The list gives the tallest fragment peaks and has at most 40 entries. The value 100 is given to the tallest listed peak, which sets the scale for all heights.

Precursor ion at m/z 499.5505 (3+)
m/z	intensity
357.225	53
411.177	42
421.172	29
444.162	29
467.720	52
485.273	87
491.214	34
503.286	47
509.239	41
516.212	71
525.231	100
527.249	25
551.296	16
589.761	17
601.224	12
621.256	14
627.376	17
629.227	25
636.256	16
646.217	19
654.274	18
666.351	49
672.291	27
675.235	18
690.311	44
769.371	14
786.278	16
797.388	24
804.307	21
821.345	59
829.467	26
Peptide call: ANDFDLMYEQVK plus an aluminium ion in place of three protons (+23.958 Da), site not determined
Certainty: low
Ion assignments:
357.225	53	unknown
411.177	42	y6++
421.172	29	unknown
444.162	29	unknown
467.720	52	y7++
485.273	87	unknown
491.214	34	int. DFDL
503.286	47	unknown
509.239	41	y4-H2O
516.212	71	unknown
525.231	100	y8++
527.249	25	y4
551.296	16	unknown
589.761	17	y9-H2O++
601.224	12	unknown
621.256	14	unknown
627.376	17	unknown
629.227	25	unknown
636.256	16	unknown
646.217	19	unknown
654.274	18	unknown
666.351	49	unknown
672.291	27	y5-H2O
675.235	18	unknown
690.311	44	y5
769.371	14	unknown
786.278	16	unknown
797.388	24	unknown
804.307	21	y6-NH3
821.345	59	y6
829.467	26	unknown

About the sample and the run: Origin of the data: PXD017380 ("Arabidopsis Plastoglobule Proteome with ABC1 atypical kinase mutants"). Organism: Arabidopsis thaliana. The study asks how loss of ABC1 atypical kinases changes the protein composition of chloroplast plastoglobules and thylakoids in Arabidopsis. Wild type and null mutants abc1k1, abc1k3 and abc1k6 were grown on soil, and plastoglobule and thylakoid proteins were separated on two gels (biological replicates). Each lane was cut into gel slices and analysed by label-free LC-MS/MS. Experimental condition: strain: Col-0; time: 2.5 weeks growth; medium: soil, 16 hour photoperiod. Digestion enzyme: trypsin. Recorded on Q Exactive.